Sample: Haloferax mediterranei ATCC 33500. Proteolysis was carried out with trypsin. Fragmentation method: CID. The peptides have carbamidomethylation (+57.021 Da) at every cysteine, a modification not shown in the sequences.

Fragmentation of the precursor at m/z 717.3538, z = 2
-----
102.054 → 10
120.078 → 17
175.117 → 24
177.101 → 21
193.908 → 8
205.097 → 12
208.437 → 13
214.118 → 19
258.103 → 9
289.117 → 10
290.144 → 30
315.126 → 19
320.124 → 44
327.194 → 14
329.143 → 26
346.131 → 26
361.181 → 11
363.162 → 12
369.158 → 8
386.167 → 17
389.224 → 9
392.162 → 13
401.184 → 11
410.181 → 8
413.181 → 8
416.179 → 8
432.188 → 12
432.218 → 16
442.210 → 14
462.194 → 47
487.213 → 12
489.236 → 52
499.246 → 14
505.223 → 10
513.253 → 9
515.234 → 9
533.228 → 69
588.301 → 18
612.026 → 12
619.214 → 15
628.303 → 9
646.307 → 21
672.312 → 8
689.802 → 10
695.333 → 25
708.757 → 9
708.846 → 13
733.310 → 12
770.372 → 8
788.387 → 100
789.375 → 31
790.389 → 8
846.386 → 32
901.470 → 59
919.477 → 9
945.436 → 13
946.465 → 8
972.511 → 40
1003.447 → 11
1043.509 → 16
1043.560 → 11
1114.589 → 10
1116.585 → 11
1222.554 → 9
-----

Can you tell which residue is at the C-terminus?
R = arginine.

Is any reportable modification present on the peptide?
No reportable modification.

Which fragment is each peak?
{"102.054": "imm E", "120.078": "imm F", "175.117": "y1", "177.101": "a2", "205.097": "b2", "214.118": "internal AAA", "290.144": "y2", "315.126": "internal GAAD", "320.124": "b3", "329.143": "internal DAAA", "361.181": "y3", "432.218": "y4", "462.194": "b5", "489.236": "y5", "515.234": "b6-H2O", "533.228": "b6", "588.301": "y6", "628.303": "b7-H2O", "646.307": "b7", "708.846": "prec-NH3²⁺", "770.372": "y8-H2O", "788.387": "y8", "846.386": "b9", "901.470": "y9", "972.511": "y10", "1043.560": "y11", "1114.589": "y12"}

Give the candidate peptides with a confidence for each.
1. GFDAAALAEVGAADR (99%)

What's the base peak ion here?
The peak at m/z 788.387 is the ion y8, which here means the last 8 residues (AEVGAADR), charge 1+.

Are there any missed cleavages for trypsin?
There are none.

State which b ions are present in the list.
b2, b3, b5, b6, b7 and b9.

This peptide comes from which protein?
Cytochrome Fbr (hcpG, I3R3Y9), residues 508 to 522.